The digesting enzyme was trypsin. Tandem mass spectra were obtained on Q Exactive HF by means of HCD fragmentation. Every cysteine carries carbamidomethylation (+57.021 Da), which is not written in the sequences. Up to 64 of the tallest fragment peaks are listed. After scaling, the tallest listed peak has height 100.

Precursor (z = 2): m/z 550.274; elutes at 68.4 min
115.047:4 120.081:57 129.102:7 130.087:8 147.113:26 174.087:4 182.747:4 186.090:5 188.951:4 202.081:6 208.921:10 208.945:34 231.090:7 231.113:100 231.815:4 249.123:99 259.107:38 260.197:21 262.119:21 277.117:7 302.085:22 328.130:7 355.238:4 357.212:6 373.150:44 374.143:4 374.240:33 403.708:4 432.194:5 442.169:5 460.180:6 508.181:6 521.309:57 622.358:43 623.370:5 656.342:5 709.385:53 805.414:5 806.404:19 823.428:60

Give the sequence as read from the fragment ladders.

The neutral mass of the precursor (m/z 550.274, 2+) is 1098.533 Da.

y ladder, starting at 19.018 for water plus a proton, read from the C-terminus:
y1 147.113: +128.095 = K
y2 260.197: +113.084 = L/I
y3 374.240: +114.043 = N
y4 521.309: +147.069 = F
y5 622.358: +101.049 = T
y6 709.385: +87.027 = S
y7 823.428: +114.043 = N
Whole peptide (MH+) minus the last y ion: 276.11 = a mass that would fit E + F

Partial sequence: [gap 276.11]NSTFNLK. Leu and Ile weigh the same, so both are written L.

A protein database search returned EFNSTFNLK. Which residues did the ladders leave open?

276.11: EF, 276.111 by calculation
The peptide's calculated mass is 1098.535 Da.

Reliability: almost certain, 99%
Peaks accounted for:
| m/z | ion |
|---|---|
| 120.081 | imm. F |
| 129.102 | y1-H2O |
| 130.087 | y1-NH3 |
| 147.113 | y1 |
| 174.087 | internal NS-CO |
| 202.081 | internal NS |
| 249.123 | a2 |
| 259.107 | b2-H2O |
| 260.197 | y2 |
| 262.119 | internal FN |
| 277.117 | b2 |
| 357.212 | y3-NH3 |
| 373.150 | b3-H2O |
| 374.240 | y3 |
| 403.708 | y7-NH3^2+ |
| 460.180 | b4-H2O |
| 521.309 | y4 |
| 622.358 | y5 |
| 709.385 | y6 |
| 805.414 | y7-H2O |
| 806.404 | y7-NH3 |
| 823.428 | y7 |